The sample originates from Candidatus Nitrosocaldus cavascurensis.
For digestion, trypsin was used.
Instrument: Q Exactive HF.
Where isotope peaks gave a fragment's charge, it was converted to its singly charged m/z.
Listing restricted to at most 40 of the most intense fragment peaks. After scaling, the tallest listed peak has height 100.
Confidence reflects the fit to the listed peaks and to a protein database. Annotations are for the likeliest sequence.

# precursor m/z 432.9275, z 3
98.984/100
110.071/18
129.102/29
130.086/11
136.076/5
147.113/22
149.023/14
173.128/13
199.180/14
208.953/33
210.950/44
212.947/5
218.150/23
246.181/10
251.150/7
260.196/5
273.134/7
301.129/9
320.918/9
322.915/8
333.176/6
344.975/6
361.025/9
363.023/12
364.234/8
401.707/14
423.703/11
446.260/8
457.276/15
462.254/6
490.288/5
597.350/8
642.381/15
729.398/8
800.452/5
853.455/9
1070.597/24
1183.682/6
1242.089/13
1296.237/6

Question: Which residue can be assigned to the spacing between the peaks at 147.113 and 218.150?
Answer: It works out to 71.037, which fits alanine (A) (residue mass 71.037).

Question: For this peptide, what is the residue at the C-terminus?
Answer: K (lysine).

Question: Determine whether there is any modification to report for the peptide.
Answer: No modification to report.

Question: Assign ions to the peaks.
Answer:
- imm H, 110.071
- y(1)-H2O, 129.102
- y(1)-NH3, 130.086
- imm Y, 136.076
- y(1), 147.113
- a(2), 199.180
- y(2), 218.150
- y(3), 333.176
- b(3), 364.234
- y(4), 446.260
- y(6), 642.381
- y(9), 1070.597
- y(10), 1183.682

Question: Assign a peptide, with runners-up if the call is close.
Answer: {"LLHYKPVIDAK": "99%"}

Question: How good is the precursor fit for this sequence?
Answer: Error in ppm: +0.4 (calculated m/z 432.9273).

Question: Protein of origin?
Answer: Poly(3-hydroxyalkanoate) polymerase subunit PhaC (phaC, A0A2K5ASV6), residues 52 to 62.

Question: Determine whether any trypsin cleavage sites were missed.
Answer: The peptide contains none.

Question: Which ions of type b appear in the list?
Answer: b3.